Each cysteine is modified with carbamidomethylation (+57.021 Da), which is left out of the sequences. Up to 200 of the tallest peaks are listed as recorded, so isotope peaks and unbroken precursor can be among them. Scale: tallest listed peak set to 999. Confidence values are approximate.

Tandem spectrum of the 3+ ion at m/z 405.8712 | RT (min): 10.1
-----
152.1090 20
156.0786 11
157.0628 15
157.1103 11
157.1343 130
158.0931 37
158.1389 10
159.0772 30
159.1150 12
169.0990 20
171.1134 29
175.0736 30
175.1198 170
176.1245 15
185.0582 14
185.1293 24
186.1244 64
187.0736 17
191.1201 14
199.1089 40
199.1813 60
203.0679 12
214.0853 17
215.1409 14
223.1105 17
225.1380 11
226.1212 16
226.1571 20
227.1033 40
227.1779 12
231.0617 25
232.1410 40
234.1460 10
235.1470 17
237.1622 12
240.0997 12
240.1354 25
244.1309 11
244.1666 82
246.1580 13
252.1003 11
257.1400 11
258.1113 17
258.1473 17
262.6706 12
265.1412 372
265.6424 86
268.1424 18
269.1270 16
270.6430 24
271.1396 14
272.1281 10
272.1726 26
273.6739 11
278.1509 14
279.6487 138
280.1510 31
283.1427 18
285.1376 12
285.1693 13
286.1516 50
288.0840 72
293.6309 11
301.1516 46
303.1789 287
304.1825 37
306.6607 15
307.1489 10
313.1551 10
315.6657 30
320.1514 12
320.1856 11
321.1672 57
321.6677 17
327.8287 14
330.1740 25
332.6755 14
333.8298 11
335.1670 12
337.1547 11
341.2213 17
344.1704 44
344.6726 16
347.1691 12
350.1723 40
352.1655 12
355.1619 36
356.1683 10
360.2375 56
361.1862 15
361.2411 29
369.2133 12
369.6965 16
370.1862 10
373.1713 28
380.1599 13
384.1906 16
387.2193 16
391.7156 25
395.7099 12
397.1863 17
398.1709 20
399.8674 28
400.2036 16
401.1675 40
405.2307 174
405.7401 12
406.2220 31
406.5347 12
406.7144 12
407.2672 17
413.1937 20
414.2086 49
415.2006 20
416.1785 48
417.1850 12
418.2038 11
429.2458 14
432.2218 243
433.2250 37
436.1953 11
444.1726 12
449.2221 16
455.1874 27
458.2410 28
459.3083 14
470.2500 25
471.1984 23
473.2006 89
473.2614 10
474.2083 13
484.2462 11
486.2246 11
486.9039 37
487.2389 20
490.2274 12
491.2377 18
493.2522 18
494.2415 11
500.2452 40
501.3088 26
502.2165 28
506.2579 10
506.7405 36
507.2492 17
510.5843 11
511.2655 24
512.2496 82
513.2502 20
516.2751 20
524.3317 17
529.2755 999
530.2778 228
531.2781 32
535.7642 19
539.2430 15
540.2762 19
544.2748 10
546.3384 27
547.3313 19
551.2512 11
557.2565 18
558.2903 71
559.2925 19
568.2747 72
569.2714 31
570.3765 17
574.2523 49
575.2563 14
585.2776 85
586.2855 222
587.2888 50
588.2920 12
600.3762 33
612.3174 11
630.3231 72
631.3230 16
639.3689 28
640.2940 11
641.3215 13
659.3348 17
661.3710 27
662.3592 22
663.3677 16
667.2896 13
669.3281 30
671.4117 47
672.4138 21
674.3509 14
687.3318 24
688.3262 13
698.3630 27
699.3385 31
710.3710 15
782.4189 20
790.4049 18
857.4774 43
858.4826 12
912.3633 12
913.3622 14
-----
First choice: GKDDGLTPEQR
Match probability: 99%
Modifications: none; Theoretical neutral mass: 1214.5891 Da; Precursor mass error: +2.2 ppm; Matched intensity: 59%; Bonds covered: 9 of 10; Precursor neutral mass: 1214.592 Da
What each peak is: {"157.1103": "y1-H2O", "158.0931": "y1-NH3", "169.0990": "b2-NH3", "171.1134": "int. GL", "175.1198": "y1", "176.1245": "y1 isotope", "186.1244": "b2", "199.1089": "int. TP", "203.0679": "int. DD-CO", "215.1409": "int. LT", "227.1033": "int. PE", "231.0617": "int. DD", "240.0997": "int. EQ-H2O", "244.1309": "int. KD", "258.1113": "int. EQ", "265.1412": "y4++", "265.6424": "y4++ isotope", "283.1427": "b3-H2O", "285.1693": "y2-H2O", "286.1516": "y2-NH3", "288.0840": "int. DDG", "301.1516": "b3", "303.1789": "y2", "304.1825": "y2 isotope", "306.6607": "y5-H2O++", "307.1489": "y5-NH3++", "315.6657": "y5++", "335.1670": "b7-H2O++", "337.1547": "int. PEQ-H2O", "344.1704": "b7++", "344.6726": "b7++ isotope", "355.1619": "int. PEQ", "356.1683": "int. PEQ isotope", "369.2133": "int. GLTP", "391.7156": "y7-H2O++", "398.1709": "b4-H2O", "399.8674": "precursor-H2O+++", "400.2036": "precursor-H2O+++ isotope", "401.1675": "int. DDGL", "414.2086": "y3-H2O", "416.1785": "b4", "417.1850": "b4 isotope", "432.2218": "y3", "433.2250": "y3 isotope", "449.2221": "y8-H2O++", "455.1874": "b5-H2O", "473.2006": "b5", "474.2083": "b5 isotope", "506.7405": "y9-H2O++", "511.2655": "y4-H2O", "512.2496": "y4-NH3", "513.2502": "y4-NH3 isotope", "529.2755": "y4", "530.2778": "y4 isotope", "531.2781": "y4 2nd isotope", "558.2903": "a6", "559.2925": "a6 isotope", "568.2747": "b6-H2O", "586.2855": "b6", "587.2888": "b6 isotope", "588.2920": "b6 2nd isotope", "612.3174": "y5-H2O", "630.3231": "y5", "631.3230": "y5 isotope", "659.3348": "a7", "669.3281": "b7-H2O", "687.3318": "b7", "782.4189": "y7-H2O"}

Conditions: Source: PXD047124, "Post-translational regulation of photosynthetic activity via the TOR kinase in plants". The sample derives from Nicotiana benthamiana. Conditions of this sample: material: leaf; treatment: AZD-8055 (TOR inhibitor); dose: 10 µM. Digestion enzyme: trypsin. Peptides were fragmented with HCD and the spectra were recorded on Q Exactive.